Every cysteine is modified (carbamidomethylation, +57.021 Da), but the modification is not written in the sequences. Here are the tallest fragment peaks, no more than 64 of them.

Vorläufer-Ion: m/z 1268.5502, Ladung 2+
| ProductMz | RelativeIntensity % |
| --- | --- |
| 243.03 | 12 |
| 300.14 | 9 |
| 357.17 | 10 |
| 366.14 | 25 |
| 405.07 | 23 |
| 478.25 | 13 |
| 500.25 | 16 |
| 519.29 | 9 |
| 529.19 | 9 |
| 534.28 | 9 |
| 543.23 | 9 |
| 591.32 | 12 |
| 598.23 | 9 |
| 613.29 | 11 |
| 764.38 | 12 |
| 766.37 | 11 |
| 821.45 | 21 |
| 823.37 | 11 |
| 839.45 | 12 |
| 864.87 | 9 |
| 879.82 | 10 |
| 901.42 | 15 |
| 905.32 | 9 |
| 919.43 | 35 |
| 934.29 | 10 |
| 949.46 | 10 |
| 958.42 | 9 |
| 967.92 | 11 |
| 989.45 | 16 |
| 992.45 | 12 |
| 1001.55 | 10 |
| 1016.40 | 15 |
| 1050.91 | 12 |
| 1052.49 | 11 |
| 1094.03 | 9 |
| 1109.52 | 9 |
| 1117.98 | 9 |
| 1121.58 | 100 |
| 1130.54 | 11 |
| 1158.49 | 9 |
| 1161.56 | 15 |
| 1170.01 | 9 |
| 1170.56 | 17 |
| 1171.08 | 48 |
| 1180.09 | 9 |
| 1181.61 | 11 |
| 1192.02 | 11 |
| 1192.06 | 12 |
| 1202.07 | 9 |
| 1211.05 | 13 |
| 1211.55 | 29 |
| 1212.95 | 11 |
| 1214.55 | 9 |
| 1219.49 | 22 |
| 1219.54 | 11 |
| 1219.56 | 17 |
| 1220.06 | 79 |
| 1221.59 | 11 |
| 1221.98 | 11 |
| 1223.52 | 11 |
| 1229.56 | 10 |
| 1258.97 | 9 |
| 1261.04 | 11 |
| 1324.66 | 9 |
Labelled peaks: 919.43 is y8, 357.17 is b4, 543.23 is b6 +GE, 1214.55 is b13, 821.45 is y8-H3PO4, 901.42 is y8-H2O, 766.37 is b9-H2O, 1117.98 is b22-H3PO4^2+, 1158.49 is b22-NH3^2+, 1219.56 is prec-H3PO4^2+
Best candidate: GPTTGEGALDLSDVHS[+79.9663]PPKS[+79.9663]PEGK
Confidence: 60%
Could also be: something else (40%)
Observed mass: 2535.086 Da

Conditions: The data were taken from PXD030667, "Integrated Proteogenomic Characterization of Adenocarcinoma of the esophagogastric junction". The sample analysed here came from Homo sapiens. The proteins were cleaved with trypsin. Recorded on autoflex.